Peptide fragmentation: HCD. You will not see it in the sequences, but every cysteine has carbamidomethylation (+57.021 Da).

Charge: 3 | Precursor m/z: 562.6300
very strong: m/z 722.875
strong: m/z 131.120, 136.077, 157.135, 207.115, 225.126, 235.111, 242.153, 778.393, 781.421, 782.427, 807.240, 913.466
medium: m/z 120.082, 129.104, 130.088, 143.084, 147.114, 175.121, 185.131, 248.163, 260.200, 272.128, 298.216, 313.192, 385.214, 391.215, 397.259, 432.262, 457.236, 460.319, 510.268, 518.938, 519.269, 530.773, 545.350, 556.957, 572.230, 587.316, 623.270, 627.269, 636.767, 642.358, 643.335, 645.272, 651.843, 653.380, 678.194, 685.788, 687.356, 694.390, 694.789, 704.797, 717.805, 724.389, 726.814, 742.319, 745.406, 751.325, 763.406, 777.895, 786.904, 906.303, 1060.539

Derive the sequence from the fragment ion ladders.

The 3+ precursor at m/z 562.6300 corresponds to a neutral mass of 1684.868 Da.

y ladder, starting at 19.018 for water plus a proton, read from the C-terminus:
y1 147.114: +128.096 = K
y2 260.200: +113.086 = L/I
y3 397.259: +137.059 = H
y5 653.380: +256.121 = a mass that would fit Q + Q
y6 782.427: +129.047 = E
y7 913.466: +131.039 = M
y8 1060.539: +147.073 = F
Remaining mass between the last y ion and MH+: 625.34 = a gap that this step does not resolve

b fragments, read from the N-terminus, starting with one proton (1.007):
b2 242.153: +241.146 = a mass that would fit L/I + Q
b3 313.192: +71.039 = A

From b 313.192, y 1060.539 and the neutral mass: 313.15 = a gap that this step does not resolve

Putting the steps together: {241.146}A{313.15}FME{256.121}HLK. This is not a full sequence. Read L as L or I.

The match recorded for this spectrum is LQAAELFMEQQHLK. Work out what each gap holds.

Gap 241.146 -> LQ (241.143)
Gap 313.15 -> AEL (313.164)
Gap 256.121 -> QQ (256.117)
Total: 1684.861 Da calculated, 1684.868 Da from the precursor.

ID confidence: near certain, 99%
Labelled peaks:
mz,ion
120.082,immonium F
129.104,y1-H2O
130.088,y1-NH3
143.084,int. AA
147.114,y1
225.126,b2-NH3
242.153,b2
260.200,y2
272.128,int. AAE
313.192,b3
385.214,int. AAEL
397.259,y3
457.236,y7²⁺
530.773,y8²⁺
556.957,p-NH3³⁺
587.316,y9²⁺
651.843,y10²⁺
653.380,y5
687.356,y11²⁺
722.875,y12²⁺
777.895,y13-H2O²⁺
778.393,y13-NH3²⁺
782.427,y6
786.904,y13²⁺
913.466,y7
1060.539,y8